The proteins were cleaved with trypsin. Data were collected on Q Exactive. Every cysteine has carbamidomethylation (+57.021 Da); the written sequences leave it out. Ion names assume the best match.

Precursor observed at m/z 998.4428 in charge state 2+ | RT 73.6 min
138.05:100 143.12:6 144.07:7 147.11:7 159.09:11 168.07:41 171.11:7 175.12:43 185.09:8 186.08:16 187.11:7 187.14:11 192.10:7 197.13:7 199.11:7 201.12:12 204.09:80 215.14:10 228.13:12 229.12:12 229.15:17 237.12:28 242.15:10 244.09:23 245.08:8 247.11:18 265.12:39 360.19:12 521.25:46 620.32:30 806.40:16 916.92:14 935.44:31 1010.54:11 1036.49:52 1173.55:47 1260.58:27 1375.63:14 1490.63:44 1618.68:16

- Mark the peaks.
  1036.49: y8, 1173.55: y9, 521.25: y4, 1490.63: y12, 175.12: y1, 265.12: b2, 935.44: y7, 620.32: y5, 237.12: a2, 1260.58: y10, 244.09: internal QD, 247.11: b2-18, 806.40: y6, 1618.68: y13, 916.92: y15^2, 360.19: b3-18, 187.14: internal TI-28, 159.09: immonium W, 242.15: internal IQ, 215.14: internal TI, 197.13: internal TI-18, 187.11: internal VS

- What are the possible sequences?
  YTIQDDSHTEWVSCVR (0.99)

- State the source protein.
  Small ribosomal subunit protein RACK1 (gnb2l1, O42248), residues 140 to 155.

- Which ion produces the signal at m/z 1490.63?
  The annotation at m/z 1490.63 is y12, which stands for the last 12 residues (DDSHTEWVSCVR), charge 1+.

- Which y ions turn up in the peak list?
  y1, y4, y5, y6, y7, y8, y9, y10, y12, y13 and y15.

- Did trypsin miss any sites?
  No missed cleavages.